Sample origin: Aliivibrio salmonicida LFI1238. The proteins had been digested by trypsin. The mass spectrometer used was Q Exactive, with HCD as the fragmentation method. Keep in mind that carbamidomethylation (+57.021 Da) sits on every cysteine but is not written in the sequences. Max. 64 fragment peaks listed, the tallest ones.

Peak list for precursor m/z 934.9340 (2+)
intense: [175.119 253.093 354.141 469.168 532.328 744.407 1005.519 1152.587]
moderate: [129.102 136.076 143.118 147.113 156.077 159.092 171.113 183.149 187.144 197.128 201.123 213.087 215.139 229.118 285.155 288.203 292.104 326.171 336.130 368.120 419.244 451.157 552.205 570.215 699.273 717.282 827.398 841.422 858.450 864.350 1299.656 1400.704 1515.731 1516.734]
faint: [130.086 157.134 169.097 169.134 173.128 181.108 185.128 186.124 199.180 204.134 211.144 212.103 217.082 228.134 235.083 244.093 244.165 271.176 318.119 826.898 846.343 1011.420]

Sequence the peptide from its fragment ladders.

The precursor sits at m/z 934.9340 with charge 2+, so the neutral mass is 1867.853 Da.

y series | from C-terminus | start H2O + H+ (19.018):
y1 175.119: +156.101 = R
y2 288.203: +113.084 = L/I
y3 419.244: +131.041 = M
y4 532.328: +113.084 = L/I
y6 744.407: +212.079 = maybe D + P; order not shown
y7 858.450: +114.043 = N
y8 1005.519: +147.069 = F
y9 1152.587: +147.068 = F
y10 1299.656: +147.069 = F
y11 1400.704: +101.048 = T
y12 1515.731: +115.027 = D
Difference between MH+ and the last y ion: 353.13 = an open gap

b ladder, starting at 1.007 for a proton, read from the N-terminus:
b2 217.082: +216.075 = maybe D + T, or E + S; order not shown
b3 354.141: +137.059 = H
b4 469.168: +115.027 = D
b5 570.215: +101.047 = T
b6 717.282: +147.067 = F
b7 864.350: +147.068 = F
b8 1011.420: +147.070 = F

From these steps alone: <216.075>HDTFFFN<212.079>LMLR. Read L as L or I.

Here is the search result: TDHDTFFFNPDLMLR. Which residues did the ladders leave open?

- TD: calculated 216.075, observed 216.075
- PD: calculated 212.080, observed 212.079
Whole peptide: calculated 1867.856 Da, measured 1867.853.

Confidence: 0.99
Marked peaks: 175.119: y_1, 288.203: y_2, 419.244: y_3, 532.328: y_4, 744.407: y_6, 858.450: y_7, 1005.519: y_8, 1152.587: y_9, 1299.656: y_10, 1400.704: y_11, 1515.731: y_12, 826.898: y_13^2, 217.082: b_2, 354.141: b_3, 469.168: b_4, 570.215: b_5, 717.282: b_6, 864.350: b_7, 1011.420: b_8, 271.176: y_2-NH3, 841.422: y_7-NH3, 336.130: b_3-H2O, 451.157: b_4-H2O, 552.205: b_5-H2O, 699.273: b_6-H2O, 846.343: b_7-H2O, 201.123: internal DL-CO, 212.103: internal NP, 213.087: internal PD, 229.118: internal DL, 253.093: internal DH, 326.171: internal PDL, 368.120: internal DHD, 827.398: y_13^2+i, 1516.734: y_12+i